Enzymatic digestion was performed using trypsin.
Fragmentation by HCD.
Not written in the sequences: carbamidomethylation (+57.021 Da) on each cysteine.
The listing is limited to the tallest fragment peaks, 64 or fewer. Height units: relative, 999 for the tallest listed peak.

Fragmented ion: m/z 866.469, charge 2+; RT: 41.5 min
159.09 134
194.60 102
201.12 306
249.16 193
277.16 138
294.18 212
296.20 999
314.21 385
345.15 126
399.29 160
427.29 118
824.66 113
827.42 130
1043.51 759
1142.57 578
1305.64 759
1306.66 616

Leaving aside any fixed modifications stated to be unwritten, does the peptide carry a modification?
No, there is none to report.

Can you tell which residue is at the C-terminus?
Lysine, symbol K.

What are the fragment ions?
y2 +FK at 294.18, y6 at 827.42, y8 +SE at 1043.51, y9 +V at 1142.57, y10 +Y at 1305.64, b2 +LS at 201.12, b3 +L at 314.21, b4 +L at 427.29, y2-NH3 at 277.16, b3-H2O at 296.20

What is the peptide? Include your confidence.
1) LSLLYVSEQYELFK [99%]

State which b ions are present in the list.
b2, b3 and b4.